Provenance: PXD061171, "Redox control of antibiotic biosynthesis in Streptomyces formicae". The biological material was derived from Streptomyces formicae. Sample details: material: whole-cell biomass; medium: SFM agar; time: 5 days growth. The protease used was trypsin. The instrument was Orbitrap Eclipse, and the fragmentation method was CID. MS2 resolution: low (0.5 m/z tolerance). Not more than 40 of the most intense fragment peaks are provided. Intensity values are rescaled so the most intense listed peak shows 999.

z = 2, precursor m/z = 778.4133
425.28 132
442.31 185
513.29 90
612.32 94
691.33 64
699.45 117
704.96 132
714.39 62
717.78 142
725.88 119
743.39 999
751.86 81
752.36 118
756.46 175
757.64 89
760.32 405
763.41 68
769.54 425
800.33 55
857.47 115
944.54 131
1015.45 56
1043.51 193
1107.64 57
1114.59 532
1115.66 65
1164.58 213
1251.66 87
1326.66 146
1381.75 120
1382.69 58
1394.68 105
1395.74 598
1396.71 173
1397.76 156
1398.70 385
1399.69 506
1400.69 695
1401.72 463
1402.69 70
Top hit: [TMTpro]-SGYSTGWAPGLR (confident)
PTMs: a TMTpro tag on the N-terminus; Formula: C64[13C]7H107N17[15N]2O20; Mass error: +0.3 ppm; Matched intensity: 34%; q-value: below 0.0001; Source protein: Sulfotransferase (KY5_0676, A0A291Q2K0); Measured neutral mass: 1554.812 Da; Order taken from the database: S4-T5, G6-W7, P9-L11
What each peak is:
y4 442.31
y5 513.29
y7 756.46
y9 944.54
y10 1107.64
y11 1164.58
b3 612.32
b5 800.33
b7 1043.51
b8 1114.59
b11 1381.75
y4-NH3 425.28
a7 1015.45
b4 or y6 699.45
y8 or b6 857.47
precursor-H2O++ 769.54
y7 isotope 757.64
b8 isotope 1115.66
b11 isotope 1382.69